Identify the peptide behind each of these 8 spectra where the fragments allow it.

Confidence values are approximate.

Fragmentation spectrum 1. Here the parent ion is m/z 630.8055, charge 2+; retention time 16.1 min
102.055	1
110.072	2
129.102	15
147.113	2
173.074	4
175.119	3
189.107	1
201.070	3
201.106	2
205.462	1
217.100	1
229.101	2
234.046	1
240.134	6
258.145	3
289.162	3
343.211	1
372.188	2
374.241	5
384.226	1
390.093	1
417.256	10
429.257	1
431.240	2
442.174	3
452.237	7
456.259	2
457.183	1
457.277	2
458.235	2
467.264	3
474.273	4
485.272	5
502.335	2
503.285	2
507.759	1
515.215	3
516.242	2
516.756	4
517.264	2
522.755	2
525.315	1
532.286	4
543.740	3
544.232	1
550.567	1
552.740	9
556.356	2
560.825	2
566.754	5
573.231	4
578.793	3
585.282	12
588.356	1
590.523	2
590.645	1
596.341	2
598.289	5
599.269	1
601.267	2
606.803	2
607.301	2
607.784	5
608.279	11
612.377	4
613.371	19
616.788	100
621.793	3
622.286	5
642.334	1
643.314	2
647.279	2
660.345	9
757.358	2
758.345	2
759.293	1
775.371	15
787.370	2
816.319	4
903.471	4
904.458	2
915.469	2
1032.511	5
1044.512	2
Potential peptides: unknown
Precursor neutral mass: 1259.596 Da

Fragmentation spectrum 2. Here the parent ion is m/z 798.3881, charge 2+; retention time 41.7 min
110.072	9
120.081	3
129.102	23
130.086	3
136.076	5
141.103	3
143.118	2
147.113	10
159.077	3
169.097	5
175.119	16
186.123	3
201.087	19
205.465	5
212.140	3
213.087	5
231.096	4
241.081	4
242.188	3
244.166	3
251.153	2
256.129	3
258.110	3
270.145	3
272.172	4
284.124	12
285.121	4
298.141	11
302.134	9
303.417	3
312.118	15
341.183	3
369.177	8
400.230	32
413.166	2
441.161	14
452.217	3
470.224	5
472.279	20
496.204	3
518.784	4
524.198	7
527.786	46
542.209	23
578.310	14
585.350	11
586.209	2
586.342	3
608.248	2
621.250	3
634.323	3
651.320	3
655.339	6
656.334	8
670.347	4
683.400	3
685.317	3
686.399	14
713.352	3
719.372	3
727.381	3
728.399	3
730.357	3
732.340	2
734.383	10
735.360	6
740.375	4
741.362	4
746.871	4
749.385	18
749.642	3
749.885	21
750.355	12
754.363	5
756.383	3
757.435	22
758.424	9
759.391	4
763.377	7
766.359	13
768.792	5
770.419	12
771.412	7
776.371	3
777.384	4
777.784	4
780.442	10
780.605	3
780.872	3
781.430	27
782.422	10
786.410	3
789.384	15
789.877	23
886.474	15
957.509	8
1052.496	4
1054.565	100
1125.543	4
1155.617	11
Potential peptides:
* [Glu->pyro-Glu]-EEAETPAEATGKPQR: more likely than not, 75%
Precursor neutral mass: 1594.762 Da
Peak annotations:
m/z 175.119: y1
m/z 400.230: y3
m/z 585.350: y5
m/z 686.399: y6
m/z 757.435: y7
m/z 886.474: y8
m/z 957.509: y9
m/z 1054.565: y10
m/z 527.786: y10²⁺
m/z 1155.617: y11
m/z 578.310: y11²⁺
m/z 241.081: b2
m/z 312.118: b3
m/z 441.161: b4
m/z 542.209: b5
m/z 518.784: y10-H2O²⁺
m/z 634.323: y12-NH3²⁺
m/z 524.198: b5-H2O
m/z 621.250: b6-H2O
m/z 213.087: a2
m/z 284.124: a3
m/z 413.166: a4
m/z 789.384: precursor-H2O²⁺
m/z 789.877: precursor-NH3²⁺
m/z 141.103: int(PA-CO)
m/z 159.077: int(TG)
m/z 169.097: int(PA)
m/z 186.123: int(GK)
m/z 201.087: int(EA)
m/z 231.096: int(ET)
m/z 270.145: int(TPA)
m/z 298.141: int(PAE)
m/z 302.134: int(AET)
m/z 369.177: int(PAEA)
m/z 470.224: int(PAEAT)

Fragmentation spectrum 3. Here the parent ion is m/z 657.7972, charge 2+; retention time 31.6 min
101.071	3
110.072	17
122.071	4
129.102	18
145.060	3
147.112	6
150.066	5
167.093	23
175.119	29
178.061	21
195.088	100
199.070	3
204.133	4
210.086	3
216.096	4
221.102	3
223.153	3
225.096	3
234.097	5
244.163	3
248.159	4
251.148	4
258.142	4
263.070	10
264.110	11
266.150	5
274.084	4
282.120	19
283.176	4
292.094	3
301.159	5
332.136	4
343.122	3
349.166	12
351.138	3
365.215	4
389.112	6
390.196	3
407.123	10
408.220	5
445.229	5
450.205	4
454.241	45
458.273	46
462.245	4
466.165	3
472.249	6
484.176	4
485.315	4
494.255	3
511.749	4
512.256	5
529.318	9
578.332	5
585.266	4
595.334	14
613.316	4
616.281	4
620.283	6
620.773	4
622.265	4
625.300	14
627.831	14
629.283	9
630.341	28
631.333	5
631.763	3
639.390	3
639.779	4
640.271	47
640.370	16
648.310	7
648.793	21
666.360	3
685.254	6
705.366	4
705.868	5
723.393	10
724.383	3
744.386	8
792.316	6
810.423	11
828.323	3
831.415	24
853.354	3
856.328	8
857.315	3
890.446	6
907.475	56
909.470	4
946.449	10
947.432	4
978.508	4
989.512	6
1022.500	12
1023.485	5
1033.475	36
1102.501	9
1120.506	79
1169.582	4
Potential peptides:
* GHSSDSNPAIC[Propionamide]R: highly likely, 90%
Formula: C51H83N19O20S; Protein: RRP12-like protein (RRP12, Q5JTH9); Residues: 21-32; Precursor neutral mass: 1313.580 Da
Peak annotations:
m/z 175.119: y1
m/z 349.166: y2
m/z 462.245: y3
m/z 630.341: y5
m/z 744.386: y6
m/z 831.415: y7
m/z 946.449: y8
m/z 1033.475: y9
m/z 1120.506: y10
m/z 629.283: y11²⁺
m/z 195.088: b2
m/z 282.120: b3
m/z 484.176: b5
m/z 685.254: b7
m/z 853.354: b9
m/z 332.136: y2-NH3
m/z 445.229: y3-NH3
m/z 613.316: y5-NH3
m/z 1102.501: y10-H2O
m/z 620.283: y11-H2O²⁺
m/z 620.773: y11-NH3²⁺
m/z 264.110: b3-H2O
m/z 351.138: b4-H2O
m/z 466.165: b5-H2O
m/z 167.093: a2
m/z 648.793: precursor-H2O²⁺
m/z 110.072: imm(H)

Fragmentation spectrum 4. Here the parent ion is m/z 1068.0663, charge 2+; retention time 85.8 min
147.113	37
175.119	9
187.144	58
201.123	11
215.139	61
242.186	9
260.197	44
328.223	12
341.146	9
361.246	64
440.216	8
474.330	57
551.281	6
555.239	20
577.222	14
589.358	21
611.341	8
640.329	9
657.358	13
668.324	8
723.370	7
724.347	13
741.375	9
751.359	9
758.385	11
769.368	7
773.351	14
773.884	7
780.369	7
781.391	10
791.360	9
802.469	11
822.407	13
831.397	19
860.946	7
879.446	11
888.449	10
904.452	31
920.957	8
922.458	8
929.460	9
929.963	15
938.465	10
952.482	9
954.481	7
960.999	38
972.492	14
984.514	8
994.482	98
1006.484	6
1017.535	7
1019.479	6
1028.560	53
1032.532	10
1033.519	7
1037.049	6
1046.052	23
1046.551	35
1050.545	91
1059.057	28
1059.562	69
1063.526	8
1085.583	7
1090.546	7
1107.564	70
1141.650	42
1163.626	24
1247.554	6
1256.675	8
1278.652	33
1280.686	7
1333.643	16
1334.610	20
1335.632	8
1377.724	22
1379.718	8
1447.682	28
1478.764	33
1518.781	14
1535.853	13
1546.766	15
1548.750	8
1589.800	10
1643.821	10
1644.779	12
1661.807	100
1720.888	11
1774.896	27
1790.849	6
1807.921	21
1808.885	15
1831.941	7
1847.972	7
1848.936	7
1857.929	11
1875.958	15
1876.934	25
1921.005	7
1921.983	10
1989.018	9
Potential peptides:
* TILSNQTVDIPENVDITLK with a sodium ion in place of a proton (+21.982 Da); the site is not settled: highly likely, 90%
Protein: Large ribosomal subunit protein uL6 (RPL9, P32969); Residues: 3-21; Precursor neutral mass: 2134.118 Da
Peak annotations:
m/z 147.113: y1
m/z 260.197: y2
m/z 361.246: y3
m/z 474.330: y4
m/z 589.358: y5
m/z 802.469: y7
m/z 1050.545: y9
m/z 1163.626: y10
m/z 1278.652: y11
m/z 1377.724: y12
m/z 1478.764: y13
m/z 1720.888: y15
m/z 860.946: y15²⁺
m/z 1807.921: y16
m/z 904.452: y16²⁺
m/z 1921.005: y17
m/z 960.999: y17²⁺
m/z 1017.535: y18²⁺
m/z 215.139: b2
m/z 328.223: b3
m/z 657.358: b6
m/z 972.492: b9
m/z 1085.583: b10
m/z 1333.643: b12
m/z 1447.682: b13
m/z 1546.766: b14
m/z 1661.807: b15
m/z 1774.896: b16
m/z 1875.958: b17
m/z 1989.018: b18
m/z 242.186: y2-H2O
m/z 1032.532: y9-H2O
m/z 1033.519: y9-NH3
m/z 1589.800: y14-NH3
m/z 1790.849: y16-NH3
m/z 952.482: y17-NH3²⁺
m/z 640.329: b6-NH3
m/z 741.375: b7-NH3
m/z 954.481: b9-H2O
m/z 1643.821: b15-H2O
m/z 1644.779: b15-NH3
m/z 1857.929: b17-H2O
m/z 187.144: a2
m/z 1518.781: a14
m/z 1059.057: precursor-H2O²⁺
m/z 1059.562: precursor-NH3²⁺
m/z 201.123: int(LS)
m/z 577.222: int(PE[Cation:Na]NVD)

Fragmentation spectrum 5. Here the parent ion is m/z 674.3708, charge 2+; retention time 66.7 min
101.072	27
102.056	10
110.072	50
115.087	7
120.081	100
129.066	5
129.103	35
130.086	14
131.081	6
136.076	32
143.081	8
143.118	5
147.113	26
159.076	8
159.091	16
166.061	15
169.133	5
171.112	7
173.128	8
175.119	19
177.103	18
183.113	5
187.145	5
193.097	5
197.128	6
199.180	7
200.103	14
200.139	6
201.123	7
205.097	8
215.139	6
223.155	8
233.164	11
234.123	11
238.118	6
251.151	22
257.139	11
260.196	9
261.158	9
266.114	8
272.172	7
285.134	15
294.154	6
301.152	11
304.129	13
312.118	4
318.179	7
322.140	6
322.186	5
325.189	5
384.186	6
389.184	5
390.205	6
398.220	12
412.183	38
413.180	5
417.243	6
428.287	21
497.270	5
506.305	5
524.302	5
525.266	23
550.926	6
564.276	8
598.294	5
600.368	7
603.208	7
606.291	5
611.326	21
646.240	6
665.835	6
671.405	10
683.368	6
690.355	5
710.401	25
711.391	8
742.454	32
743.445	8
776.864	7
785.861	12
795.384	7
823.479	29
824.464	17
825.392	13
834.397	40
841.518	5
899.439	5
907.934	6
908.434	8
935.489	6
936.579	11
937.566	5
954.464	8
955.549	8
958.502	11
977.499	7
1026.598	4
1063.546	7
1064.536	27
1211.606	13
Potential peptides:
* SSFANVAAATPAIK: highly likely, 90%
Formula: C60H98N16O19; Precursor neutral mass: 1346.727 Da
Peak annotations:
m/z 147.113: y1
m/z 260.196: y2
m/z 428.287: y4
m/z 600.368: y6
m/z 671.405: y7
m/z 742.454: y8
m/z 841.518: y9
m/z 955.549: y10
m/z 1026.598: y11
m/z 322.140: b3
m/z 606.291: b6
m/z 129.103: y1-H2O
m/z 130.086: y1-NH3
m/z 304.129: b3-H2O
m/z 120.081: imm(F)

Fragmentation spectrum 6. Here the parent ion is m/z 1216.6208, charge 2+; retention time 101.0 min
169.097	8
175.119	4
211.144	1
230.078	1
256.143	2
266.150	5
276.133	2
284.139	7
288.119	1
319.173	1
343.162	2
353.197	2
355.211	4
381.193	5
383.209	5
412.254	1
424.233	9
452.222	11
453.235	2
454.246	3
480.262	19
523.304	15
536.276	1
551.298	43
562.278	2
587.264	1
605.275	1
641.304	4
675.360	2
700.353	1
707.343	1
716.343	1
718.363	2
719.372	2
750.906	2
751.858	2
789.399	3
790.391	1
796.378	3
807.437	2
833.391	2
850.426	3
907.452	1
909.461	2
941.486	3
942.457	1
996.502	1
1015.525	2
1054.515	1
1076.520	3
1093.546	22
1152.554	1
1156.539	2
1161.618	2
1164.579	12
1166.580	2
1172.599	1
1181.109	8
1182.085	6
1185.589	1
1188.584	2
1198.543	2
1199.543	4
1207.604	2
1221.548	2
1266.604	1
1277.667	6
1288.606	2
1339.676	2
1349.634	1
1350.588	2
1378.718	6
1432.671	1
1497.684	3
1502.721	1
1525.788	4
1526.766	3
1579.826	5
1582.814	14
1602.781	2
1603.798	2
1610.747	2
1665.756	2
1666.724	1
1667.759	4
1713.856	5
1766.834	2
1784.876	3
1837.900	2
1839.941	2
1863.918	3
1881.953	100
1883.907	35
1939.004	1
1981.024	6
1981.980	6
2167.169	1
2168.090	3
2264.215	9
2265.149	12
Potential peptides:
* APPWVPAMGFTLAPSLGC[Propionamide]FVGSR: more likely than not, 70%
Precursor neutral mass: 2431.227 Da
Peak annotations:
m/z 175.119: y1
m/z 319.173: y3
m/z 796.378: y7
m/z 909.461: y8
m/z 996.502: y9
m/z 1093.546: y10
m/z 1164.579: y11
m/z 1277.667: y12
m/z 1378.718: y13
m/z 1525.788: y14
m/z 1582.814: y15
m/z 1713.856: y16
m/z 1784.876: y17
m/z 1881.953: y18
m/z 941.486: y18²⁺
m/z 1981.024: y19
m/z 1181.109: y22²⁺
m/z 169.097: b2
m/z 266.150: b3
m/z 452.222: b4
m/z 551.298: b5
m/z 850.426: b8
m/z 907.452: b9
m/z 1054.515: b10
m/z 1339.676: b13
m/z 1076.520: y10-NH3
m/z 1863.918: y18-H2O
m/z 1172.599: y22-NH3²⁺
m/z 424.233: a4
m/z 523.304: a5
m/z 1207.604: precursor-H2O²⁺
m/z 256.143: int(PW-CO)
m/z 284.139: int(PW)
m/z 381.193: int(PPW)
m/z 383.209: int(PWV)
m/z 454.246: int(WVPA)
m/z 480.262: int(PPWV)
m/z 605.275: int(PAMGFT)

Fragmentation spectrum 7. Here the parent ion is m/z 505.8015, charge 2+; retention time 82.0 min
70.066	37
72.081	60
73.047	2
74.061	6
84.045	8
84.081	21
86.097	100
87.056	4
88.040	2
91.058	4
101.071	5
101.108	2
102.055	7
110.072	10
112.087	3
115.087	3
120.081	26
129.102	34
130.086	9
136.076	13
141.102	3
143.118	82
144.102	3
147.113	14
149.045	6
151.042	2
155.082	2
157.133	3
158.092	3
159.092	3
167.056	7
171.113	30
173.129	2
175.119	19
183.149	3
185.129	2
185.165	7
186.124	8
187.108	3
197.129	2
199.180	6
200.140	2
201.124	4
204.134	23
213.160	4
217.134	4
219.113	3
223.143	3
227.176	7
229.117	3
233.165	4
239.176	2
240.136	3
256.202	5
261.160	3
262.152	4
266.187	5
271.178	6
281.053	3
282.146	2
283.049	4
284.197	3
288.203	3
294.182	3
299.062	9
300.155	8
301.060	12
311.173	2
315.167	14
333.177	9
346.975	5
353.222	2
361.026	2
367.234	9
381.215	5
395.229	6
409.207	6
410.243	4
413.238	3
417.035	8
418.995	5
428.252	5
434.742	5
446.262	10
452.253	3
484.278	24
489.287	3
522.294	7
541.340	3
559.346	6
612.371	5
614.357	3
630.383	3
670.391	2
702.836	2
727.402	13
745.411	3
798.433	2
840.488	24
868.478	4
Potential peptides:
* AVLD[Dehydrated]ALLEGK: highly likely, 90%
Formula: C46H79N11O14; Precursor neutral mass: 1009.588 Da
Peak annotations:
m/z 147.113: y1
m/z 204.134: y2
m/z 333.177: y3
m/z 446.262: y4
m/z 559.346: y5
m/z 630.383: y6
m/z 727.402: y7
m/z 840.488: y8
m/z 171.113: b2
m/z 284.197: b3
m/z 381.215: b4
m/z 452.253: b5
m/z 129.102: y1-H2O
m/z 130.086: y1-NH3
m/z 186.124: y2-H2O
m/z 187.108: y2-NH3
m/z 315.167: y3-H2O
m/z 428.252: y4-H2O
m/z 541.340: y5-H2O
m/z 612.371: y6-H2O
m/z 266.187: b3-H2O
m/z 143.118: a2
m/z 256.202: a3
m/z 353.222: a4
m/z 157.133: int(AL-CO)
m/z 185.129: int(AL)
m/z 185.165: int(VL-CO)
m/z 199.180: int(LL-CO)
m/z 213.160: int(VL)
m/z 227.176: int(LL)
m/z 282.146: int(LD[Dehydrated]A)
m/z 300.155: int(LEG)
m/z 395.229: int(LD[Dehydrated]AL)
m/z 413.238: int(LLEG)
m/z 72.081: imm(V)
m/z 84.045: imm(E-H2O)
m/z 84.081: imm(K-NH3)
m/z 86.097: imm(L/I)
m/z 101.108: imm(K)
m/z 102.055: imm(E)

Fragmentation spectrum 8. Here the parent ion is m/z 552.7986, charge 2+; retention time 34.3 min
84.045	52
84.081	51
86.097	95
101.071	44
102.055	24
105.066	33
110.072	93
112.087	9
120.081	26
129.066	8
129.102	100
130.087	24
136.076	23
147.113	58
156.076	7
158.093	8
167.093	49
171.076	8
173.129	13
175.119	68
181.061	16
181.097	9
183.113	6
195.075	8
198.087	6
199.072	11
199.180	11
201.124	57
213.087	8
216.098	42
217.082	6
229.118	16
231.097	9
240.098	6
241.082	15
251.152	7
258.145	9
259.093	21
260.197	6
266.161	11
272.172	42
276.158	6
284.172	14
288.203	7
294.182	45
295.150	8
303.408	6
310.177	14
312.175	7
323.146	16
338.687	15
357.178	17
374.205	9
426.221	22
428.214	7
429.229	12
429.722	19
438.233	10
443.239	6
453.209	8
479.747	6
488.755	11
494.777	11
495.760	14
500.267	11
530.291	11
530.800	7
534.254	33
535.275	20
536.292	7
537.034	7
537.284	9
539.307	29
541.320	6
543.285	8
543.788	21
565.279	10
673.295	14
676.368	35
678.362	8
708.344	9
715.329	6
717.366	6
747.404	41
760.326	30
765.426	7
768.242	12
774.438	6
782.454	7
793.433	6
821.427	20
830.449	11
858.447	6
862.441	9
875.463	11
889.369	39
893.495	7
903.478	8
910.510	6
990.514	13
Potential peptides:
* H[Carbamidomethyl]QQLSGLHK: about even, 45%
* [Carbamidomethyl]-HQQLSGLHK: less likely, 30%
Precursor neutral mass: 1103.583 Da
Peak annotations for the leading candidate:
m/z 147.113: y1
m/z 284.172: y2
m/z 782.454: y7
m/z 910.510: y8
m/z 323.146: b2
m/z 708.344: b6
m/z 821.427: b7
m/z 479.747: b8²⁺
m/z 129.102: y1-H2O
m/z 130.087: y1-NH3
m/z 266.161: y2-H2O
m/z 765.426: y7-NH3
m/z 167.093: a1
m/z 295.150: a2
m/z 793.433: a7
m/z 258.145: int(LSG)
m/z 84.045: imm(Q-NH3)
m/z 84.081: imm(K-NH3)
m/z 86.097: imm(L/I)
m/z 101.071: imm(Q)
m/z 110.072: imm(H)

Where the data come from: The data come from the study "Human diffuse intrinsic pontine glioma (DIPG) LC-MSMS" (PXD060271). The sample derives from Homo sapiens. Whole cell lysates pulled down with anti-Flag affinity gel; eluates run on SDS-PAGE, Coomassie-stained, all bands excised and in-gel digested; LC-MS/MS on Q Exactive HF; proteins searched against human UniProt at 1% FDR. Conditions of this sample: material: cells; extract: anti-Flag immunoprecipitation. Proteolysis was carried out with trypsin. MS2 spectra: HCD, acquired on Q Exactive HF.